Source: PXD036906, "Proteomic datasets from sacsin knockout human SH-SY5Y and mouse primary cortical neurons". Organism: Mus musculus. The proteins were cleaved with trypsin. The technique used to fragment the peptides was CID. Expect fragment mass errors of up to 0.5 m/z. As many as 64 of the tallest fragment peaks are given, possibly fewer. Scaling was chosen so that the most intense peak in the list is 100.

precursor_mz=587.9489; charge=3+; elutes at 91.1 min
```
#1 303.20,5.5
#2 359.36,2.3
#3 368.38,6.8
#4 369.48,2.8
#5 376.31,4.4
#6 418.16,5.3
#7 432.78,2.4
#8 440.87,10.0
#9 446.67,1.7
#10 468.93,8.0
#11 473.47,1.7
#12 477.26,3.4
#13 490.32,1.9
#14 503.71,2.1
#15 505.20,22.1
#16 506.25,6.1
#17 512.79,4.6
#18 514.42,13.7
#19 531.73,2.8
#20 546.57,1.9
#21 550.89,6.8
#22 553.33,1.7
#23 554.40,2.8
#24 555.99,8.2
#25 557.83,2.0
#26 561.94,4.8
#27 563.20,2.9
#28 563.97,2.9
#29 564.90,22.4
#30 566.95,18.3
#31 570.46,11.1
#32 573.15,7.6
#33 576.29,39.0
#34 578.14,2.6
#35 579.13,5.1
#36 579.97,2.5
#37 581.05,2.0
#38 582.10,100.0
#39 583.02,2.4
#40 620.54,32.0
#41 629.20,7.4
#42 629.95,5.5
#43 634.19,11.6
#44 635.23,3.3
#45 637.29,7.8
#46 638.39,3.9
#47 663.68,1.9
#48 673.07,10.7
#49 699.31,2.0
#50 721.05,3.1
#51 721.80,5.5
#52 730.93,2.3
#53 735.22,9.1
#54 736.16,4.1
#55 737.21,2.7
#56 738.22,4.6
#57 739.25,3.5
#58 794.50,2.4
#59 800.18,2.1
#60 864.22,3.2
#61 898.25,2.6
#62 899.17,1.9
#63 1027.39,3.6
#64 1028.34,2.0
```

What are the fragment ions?
303.20  y2 +QR
418.16  y3 +D
505.20  y4 +S
634.19  y5 +E
735.22  y6 +T
864.22  y7 +E
432.78  y7++
512.79  y8++ +C(cam)
563.20  y9++ +T
637.29  b3 +(tmt)-FLF
1027.39  b6 +TC(cam)E
514.42  b6++
564.90  b7++ +T
629.20  b8++ +E
673.07  b9++ +S
555.99  b7-H2O++
620.54  b8-H2O++
582.10  precursor-H2O+++
506.25  y4 13C
635.23  y5 13C
638.39  b3 13C
736.16  y6 13C
1028.34  b6 13C

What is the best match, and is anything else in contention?
(tmt)-FLFTC(cam)ETESDQR [99%]

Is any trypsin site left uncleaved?
None.

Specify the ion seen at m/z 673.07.
Peak at m/z 673.07, assigned b9++: the first 9 residues (FLFTCETES), charge 2+.